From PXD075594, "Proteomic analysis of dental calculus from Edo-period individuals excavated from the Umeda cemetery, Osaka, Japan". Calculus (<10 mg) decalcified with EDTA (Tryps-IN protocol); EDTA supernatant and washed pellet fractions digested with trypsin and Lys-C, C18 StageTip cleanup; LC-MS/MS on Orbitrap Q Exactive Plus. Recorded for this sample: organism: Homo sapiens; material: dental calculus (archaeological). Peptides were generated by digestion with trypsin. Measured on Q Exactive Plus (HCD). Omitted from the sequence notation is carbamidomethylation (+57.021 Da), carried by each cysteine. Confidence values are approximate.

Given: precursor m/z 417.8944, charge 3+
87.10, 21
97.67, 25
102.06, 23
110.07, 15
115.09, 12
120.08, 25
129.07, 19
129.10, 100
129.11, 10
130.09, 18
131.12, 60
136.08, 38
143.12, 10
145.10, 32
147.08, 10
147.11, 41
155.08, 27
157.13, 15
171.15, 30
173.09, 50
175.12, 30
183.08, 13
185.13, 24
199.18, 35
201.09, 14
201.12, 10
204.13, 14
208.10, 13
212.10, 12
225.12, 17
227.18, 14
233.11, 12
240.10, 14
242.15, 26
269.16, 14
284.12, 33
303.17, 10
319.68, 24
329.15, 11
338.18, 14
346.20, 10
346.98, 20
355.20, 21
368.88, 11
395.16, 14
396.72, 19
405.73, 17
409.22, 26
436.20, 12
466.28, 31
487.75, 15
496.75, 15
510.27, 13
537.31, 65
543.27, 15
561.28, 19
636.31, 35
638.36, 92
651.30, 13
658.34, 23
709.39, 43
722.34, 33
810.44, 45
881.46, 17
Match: LQEATATAYRK
Assignment confidence: secure
Elemental formula: C54H90N16O18; Precursor mass error: -0.4 ppm; Bonds covered: 7 of 10; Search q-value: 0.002; Precursor neutral mass: 1250.661 Da; Cleavage: one end was not made by the enzyme
Peak annotations:
87.10, 21 "unknown"
97.67, 25 "unknown"
102.06, 23 "immonium E"
110.07, 15 "unknown"
115.09, 12 "unknown"
120.08, 25 "unknown"
129.07, 19 "unknown"
129.10, 100 "y1-H2O"
129.11, 10 "unknown"
130.09, 18 "y1-NH3"
131.12, 60 "unknown"
136.08, 38 "immonium Y"
143.12, 10 "unknown"
145.10, 32 "unknown"
147.08, 10 "unknown"
147.11, 41 "y1"
155.08, 27 "unknown"
157.13, 15 "unknown"
171.15, 30 "unknown"
173.09, 50 "unknown"
175.12, 30 "unknown"
183.08, 13 "unknown"
185.13, 24 "unknown"
199.18, 35 "unknown"
201.09, 14 "unknown"
201.12, 10 "unknown"
204.13, 14 "unknown"
208.10, 13 "unknown"
212.10, 12 "unknown"
225.12, 17 "b2-NH3"
227.18, 14 "unknown"
233.11, 12 "unknown"
240.10, 14 "unknown"
242.15, 26 "b2"
269.16, 14 "y4++"
284.12, 33 "unknown"
303.17, 10 "unknown"
319.68, 24 "y5++"
329.15, 11 "internal QEA"
338.18, 14 "unknown"
346.20, 10 "y6-H2O++"
346.98, 20 "unknown"
355.20, 21 "y6++"
368.88, 11 "unknown"
395.16, 14 "unknown"
396.72, 19 "y7-H2O++"
405.73, 17 "y7++"
409.22, 26 "unknown"
436.20, 12 "unknown"
466.28, 31 "y3"
487.75, 15 "unknown"
496.75, 15 "unknown"
510.27, 13 "unknown"
537.31, 65 "y4"
543.27, 15 "unknown"
561.28, 19 "y10-NH3++"
636.31, 35 "unknown"
638.36, 92 "y5"
651.30, 13 "unknown"
658.34, 23 "unknown"
709.39, 43 "y6"
722.34, 33 "unknown"
810.44, 45 "y7"
881.46, 17 "unknown"